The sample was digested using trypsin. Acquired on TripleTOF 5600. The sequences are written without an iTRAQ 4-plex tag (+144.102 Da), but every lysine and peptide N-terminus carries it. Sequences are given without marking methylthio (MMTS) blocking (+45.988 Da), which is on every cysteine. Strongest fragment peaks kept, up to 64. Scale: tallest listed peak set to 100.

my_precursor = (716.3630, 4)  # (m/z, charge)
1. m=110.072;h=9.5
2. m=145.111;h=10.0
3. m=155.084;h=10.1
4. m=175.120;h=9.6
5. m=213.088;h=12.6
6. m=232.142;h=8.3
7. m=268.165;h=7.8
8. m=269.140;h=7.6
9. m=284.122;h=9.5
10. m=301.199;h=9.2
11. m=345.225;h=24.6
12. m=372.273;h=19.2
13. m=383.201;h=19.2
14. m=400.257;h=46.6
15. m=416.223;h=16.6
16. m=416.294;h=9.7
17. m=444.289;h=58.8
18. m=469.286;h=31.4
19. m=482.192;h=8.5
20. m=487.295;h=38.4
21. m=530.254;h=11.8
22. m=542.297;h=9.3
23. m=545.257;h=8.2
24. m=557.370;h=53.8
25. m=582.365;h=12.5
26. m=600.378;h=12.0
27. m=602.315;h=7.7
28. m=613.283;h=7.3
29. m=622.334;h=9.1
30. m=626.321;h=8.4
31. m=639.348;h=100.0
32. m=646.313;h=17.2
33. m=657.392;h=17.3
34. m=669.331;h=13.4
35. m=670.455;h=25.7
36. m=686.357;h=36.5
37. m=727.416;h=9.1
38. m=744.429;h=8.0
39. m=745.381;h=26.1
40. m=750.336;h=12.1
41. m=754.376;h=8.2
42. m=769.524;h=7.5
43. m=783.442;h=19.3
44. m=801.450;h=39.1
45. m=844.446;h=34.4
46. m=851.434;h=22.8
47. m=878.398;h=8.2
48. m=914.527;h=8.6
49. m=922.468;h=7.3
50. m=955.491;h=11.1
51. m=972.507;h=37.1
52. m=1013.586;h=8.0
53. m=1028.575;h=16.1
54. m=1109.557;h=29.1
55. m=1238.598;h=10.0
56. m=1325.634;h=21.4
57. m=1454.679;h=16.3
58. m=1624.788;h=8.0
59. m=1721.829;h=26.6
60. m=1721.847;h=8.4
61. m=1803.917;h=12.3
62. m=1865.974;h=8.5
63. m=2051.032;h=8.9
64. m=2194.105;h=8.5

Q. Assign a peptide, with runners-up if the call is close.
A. VGVSIGSGIGGLPGIESEHQVVTESGPR - 90%

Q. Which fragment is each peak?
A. {"175.120": "y1", "416.223": "y4", "545.257": "y5", "646.313": "y6", "745.381": "y7", "844.446": "y8", "972.507": "y9", "1109.557": "y10", "1238.598": "y11", "1325.634": "y12", "1454.679": "y13", "1624.788": "y15", "1721.847": "y16", "301.199": "b2", "400.257": "b3", "487.295": "b4", "600.378": "b5", "657.392": "b6", "744.429": "b7", "801.450": "b8", "914.527": "b9", "1028.575": "b11", "955.491": "y9-NH3", "469.286": "b4-H2O", "582.365": "b5-H2O", "783.442": "b8-H2O", "372.273": "a3", "268.165": "int GLP", "110.072": "Imm-H"}
Further peaks fit a co-eluting peptide: SLVLIVEDPDAPDPAAPQR/3 at m/z 716.38, with b2 345.225, b3 444.289, y5 542.297, b4 557.370, y6 639.348, b5 670.455, y7 754.376, b6 769.524, y8 851.434, y9 922.468, b8 1013.586